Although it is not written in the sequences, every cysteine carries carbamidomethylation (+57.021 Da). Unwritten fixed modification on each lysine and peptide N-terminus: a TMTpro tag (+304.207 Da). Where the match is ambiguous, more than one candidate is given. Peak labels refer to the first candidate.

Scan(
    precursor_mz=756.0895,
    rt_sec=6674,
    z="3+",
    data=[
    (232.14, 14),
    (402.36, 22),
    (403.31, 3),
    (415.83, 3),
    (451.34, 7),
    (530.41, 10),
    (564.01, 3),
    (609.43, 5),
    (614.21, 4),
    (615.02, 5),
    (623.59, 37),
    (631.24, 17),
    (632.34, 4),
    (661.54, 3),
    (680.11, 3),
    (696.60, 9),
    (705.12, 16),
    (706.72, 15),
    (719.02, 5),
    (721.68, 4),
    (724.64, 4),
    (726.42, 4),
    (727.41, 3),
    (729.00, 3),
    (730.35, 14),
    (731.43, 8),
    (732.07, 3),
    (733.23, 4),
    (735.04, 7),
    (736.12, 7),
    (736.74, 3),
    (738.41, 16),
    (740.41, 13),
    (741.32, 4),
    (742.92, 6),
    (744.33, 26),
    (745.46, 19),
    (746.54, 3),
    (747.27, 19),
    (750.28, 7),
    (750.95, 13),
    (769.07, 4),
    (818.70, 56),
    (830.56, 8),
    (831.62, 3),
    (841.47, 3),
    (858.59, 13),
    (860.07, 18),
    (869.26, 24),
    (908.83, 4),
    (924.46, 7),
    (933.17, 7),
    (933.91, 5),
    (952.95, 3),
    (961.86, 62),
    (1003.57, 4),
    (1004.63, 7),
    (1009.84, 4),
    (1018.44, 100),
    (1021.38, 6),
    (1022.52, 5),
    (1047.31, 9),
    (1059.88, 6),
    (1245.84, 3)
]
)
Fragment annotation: 232.14 (y(2) +GR), 402.36 (y(4) +GI), 530.41 (y(5) +Q), 631.24 (y(6) +T), 730.35 (y(7) +V), 858.59 (y(8) +Q), 661.54 (y(11)++ +NWY), 719.02 (y(12)++ +D), 830.56 (b(5)), 1245.84 (b(8) +DNW), 623.59 (b(8)++), 705.12 (b(9)++ +Y), 818.70 (b(11)++ +QV), 869.26 (b(12)++ +T), 933.17 (b(13)++ +Q), 961.86 (b(14)++ +G), 1018.44 (b(15)++ +I), 1003.57 (y(9)-H2O), 860.07 (b(12)-H2O++), 403.31 (y(4) M+1), 632.34 (y(6) M+1), 831.62 (b(5) M+1)
Rank 1: VLTLVDNWYQVTQGIGR
Probability: 0.99
Elemental formula: C97[13C]7H165N25[15N]2O29; Theoretical neutral mass: 2265.2442 Da; Precursor mass error: +1.1 ppm; Cleavages seen: 10 of 16; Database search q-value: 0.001; Organism: Homo sapiens; Precursor neutral mass: 2265.247 Da; Specificity: one end was not made by the enzyme

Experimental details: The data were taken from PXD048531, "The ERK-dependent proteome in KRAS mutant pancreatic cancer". Sample species: Homo sapiens. Experimental condition: material: cultured cells; health: pancreatic ductal adenocarcinoma (KRAS mutant); extract: total peptides (global proteome); multiplexed conditions: SCH772984 1 uM vs vehicle (DMSO), 1 h and 24 h; fraction: 16. Proteins were subjected to digestion with trypsin. Acquisition: CID on Orbitrap Fusion Lumos. MS2 resolution: low (0.5 m/z tolerance).